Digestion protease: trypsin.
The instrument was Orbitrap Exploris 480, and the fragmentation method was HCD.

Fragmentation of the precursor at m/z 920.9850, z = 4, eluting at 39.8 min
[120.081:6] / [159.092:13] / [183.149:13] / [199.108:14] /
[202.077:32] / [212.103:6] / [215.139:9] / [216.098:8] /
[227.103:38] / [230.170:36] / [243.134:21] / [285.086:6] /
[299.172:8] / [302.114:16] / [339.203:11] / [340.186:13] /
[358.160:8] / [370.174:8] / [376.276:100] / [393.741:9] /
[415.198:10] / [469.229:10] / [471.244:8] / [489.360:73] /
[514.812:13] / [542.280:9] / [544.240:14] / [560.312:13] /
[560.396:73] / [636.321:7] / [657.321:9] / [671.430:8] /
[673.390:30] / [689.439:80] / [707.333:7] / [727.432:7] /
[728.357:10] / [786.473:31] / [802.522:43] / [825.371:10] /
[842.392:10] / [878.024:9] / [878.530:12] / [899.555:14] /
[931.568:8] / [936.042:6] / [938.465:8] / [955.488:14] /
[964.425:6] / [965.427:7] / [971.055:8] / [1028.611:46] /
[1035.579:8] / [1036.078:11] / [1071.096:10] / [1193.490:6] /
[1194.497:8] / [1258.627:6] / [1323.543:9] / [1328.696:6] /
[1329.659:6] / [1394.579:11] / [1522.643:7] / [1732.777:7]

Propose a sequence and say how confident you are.
WDLELANIAGGGGASQAEADK[TMT6plex]GPTNPEIEALK[TMT6plex], 99%

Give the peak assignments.
376.276 → y(1)
689.439 → y(4)
489.360 → y(2)
560.396 → y(3)
1028.611 → y(7)
802.522 → y(5)
227.103 → int(PE)
230.170 → whole tag
243.134 → int(LE)
302.114 → b(2)
199.108 → int(PT)
544.240 → b(4)
955.488 → b(8)
340.186 → int(PEI)
159.092 → immonium W
514.812 → y(7)(2+)
878.530 → y(12)(2+) iso1
1036.078 → y(15)(2+) iso1
825.371 → b(7)-NH3
728.357 → b(6)
415.198 → b(3)
469.229 → int(PEIE)
1071.096 → y(16)(2+)
878.024 → y(12)(2+)
657.321 → b(5)
215.139 → int(LE-CO)
971.055 → y(14)(2+)
471.244 → int(DLEL)
938.465 → b(8)-NH3
358.160 → int(DLE)
931.568 → y(6)
216.098 → int(SQ)
299.172 → int(LAN)
671.430 → y(4)-H2O
370.174 → int(GPTN)
1035.579 → y(15)(2+)
212.103 → int(NP)

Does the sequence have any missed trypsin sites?
The number of missed sites is 1: after K21.